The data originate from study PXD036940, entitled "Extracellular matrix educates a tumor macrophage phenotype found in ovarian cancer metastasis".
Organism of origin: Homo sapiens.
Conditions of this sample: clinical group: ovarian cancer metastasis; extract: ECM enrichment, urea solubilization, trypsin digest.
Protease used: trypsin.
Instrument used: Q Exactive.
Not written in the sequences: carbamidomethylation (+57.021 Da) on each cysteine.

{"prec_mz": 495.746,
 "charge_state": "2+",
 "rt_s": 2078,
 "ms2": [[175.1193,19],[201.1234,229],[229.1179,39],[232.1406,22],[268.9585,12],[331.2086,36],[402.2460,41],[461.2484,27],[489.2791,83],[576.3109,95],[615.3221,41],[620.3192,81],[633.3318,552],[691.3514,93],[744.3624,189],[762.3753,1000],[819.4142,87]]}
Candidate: DIEGSSAVGR [99%]
Elemental formula: C39H67N13O17; Theoretical neutral mass: 989.4778 Da; Intensity explained: 89%; Backbone bonds with an ion: 8 of 9; Protein: Laminin subunit alpha-4 (LAMA4, Q16363); Position in protein: 35-44; Organism: Homo sapiens; Termini: one end was not made by the enzyme
Labelled peaks: 175.1193 is y1 | 232.1406 is y2 | 331.2086 is y3 | 402.2460 is y4 | 489.2791 is y5 | 576.3109 is y6 | 633.3318 is y7 | 762.3753 is y8 | 229.1179 is b2 | 615.3221 is y7-H2O | 744.3624 is y8-H2O | 201.1234 is a2